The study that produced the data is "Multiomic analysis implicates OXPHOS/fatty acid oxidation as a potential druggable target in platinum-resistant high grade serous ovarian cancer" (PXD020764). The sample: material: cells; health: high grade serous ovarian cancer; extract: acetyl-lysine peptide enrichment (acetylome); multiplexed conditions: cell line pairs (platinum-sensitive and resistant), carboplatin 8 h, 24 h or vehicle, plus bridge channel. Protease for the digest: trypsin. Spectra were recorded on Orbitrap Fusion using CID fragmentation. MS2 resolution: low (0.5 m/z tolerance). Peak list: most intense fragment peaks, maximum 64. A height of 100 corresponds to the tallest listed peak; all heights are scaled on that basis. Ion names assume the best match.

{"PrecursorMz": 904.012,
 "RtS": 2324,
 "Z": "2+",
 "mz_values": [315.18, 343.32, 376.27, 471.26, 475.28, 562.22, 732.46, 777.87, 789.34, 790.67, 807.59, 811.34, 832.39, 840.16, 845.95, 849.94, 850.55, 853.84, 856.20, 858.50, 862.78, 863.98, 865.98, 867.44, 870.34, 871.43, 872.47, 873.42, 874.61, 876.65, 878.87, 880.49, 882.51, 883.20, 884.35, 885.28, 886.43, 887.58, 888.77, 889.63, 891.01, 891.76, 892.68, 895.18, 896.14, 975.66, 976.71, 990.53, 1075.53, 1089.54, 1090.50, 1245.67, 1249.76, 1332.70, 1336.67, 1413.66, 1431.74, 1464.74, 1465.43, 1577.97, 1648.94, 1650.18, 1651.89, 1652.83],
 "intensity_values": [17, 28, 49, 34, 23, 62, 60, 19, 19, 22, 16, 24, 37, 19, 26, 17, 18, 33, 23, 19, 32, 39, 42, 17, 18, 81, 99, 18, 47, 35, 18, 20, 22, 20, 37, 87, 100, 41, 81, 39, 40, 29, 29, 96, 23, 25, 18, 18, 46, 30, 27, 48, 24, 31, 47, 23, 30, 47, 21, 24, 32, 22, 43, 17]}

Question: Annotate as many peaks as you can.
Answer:
376.27 y(1)
475.28 y(2)
562.22 y(3)
732.46 y(4)
975.66 y(7)
1089.54 y(8)
1249.76 y(9)
1336.67 y(10)
1464.74 y(11)
343.32 b(1)
471.26 b(2)
832.39 b(5)
1075.53 b(8)
1245.67 b(9)
1332.70 b(10)
1431.74 b(11)
1413.66 b(11)-H2O
315.18 a(1)
895.18 p-H2O^2+
976.71 y(7) iso1

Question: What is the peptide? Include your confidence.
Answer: (+229.16)-IQSC(+57.02)NSGVK(+42.01)SVK(+229.16)
Posterior probability: 0.99

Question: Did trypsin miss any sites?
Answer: There are none.

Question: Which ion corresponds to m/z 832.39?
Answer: m/z 832.39 is b(5): the first 5 residues (IQSCN), charge 1+.

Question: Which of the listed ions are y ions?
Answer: y1, y2, y3, y4, y7, y8, y9, y10 and y11.

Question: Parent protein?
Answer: PHD finger protein 3 (PHF3, Q92576), residues 558 to 569.